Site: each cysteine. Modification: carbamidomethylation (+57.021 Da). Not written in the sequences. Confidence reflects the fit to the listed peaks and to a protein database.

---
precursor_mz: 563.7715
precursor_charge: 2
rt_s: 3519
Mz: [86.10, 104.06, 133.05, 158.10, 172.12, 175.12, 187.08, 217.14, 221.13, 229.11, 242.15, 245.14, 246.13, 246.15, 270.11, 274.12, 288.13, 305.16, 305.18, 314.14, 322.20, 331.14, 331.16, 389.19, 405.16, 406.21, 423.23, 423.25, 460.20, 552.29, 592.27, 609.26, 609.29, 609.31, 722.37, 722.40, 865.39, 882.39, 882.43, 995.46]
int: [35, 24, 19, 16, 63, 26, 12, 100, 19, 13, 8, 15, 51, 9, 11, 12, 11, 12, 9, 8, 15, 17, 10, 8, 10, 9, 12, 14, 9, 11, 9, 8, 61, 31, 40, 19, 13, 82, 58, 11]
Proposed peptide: MICLGETFR - very high, 99%
Elemental formula: C48H79N13O14S2
Calculated mass: 1125.5311 Da
Error: -2.3 ppm
Explained intensity: 57%
From protein: Phenylalanine--tRNA ligase alpha subunit (pheS, P56146)
Location: 179-187
Observed mass: 1125.528 Da
Order taken from the database: none
Fragment annotation: 158.10 [y1-NH3]; 175.12 [y1]; 217.14 [a2]; 245.14 [b2]; 246.13 [internal-IC-CO]; 270.11 [internal-GET-H2O]; 274.12 [internal-IC]; 288.13 [internal-GET]; 305.16 [y5(2+)]; 322.20 [y2]; 331.14 [internal-CLG]; 405.16 [b3]; 406.21 [y3-NH3]; 423.23 [y3]; 460.20 [internal-CLGE]; 552.29 [y4]; 592.27 [y5-NH3]; 609.29 [y5]; 722.37 [y6]; 865.39 [y7-NH3]; 882.43 [y7]; 995.46 [y8]

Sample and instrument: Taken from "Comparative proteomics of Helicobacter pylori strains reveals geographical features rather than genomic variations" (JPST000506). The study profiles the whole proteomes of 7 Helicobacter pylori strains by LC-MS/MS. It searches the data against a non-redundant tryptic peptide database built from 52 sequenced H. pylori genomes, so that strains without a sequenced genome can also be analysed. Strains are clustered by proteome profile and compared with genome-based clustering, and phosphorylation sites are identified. Sample details: organism: Helicobacter pylori. Digestion protease: trypsin.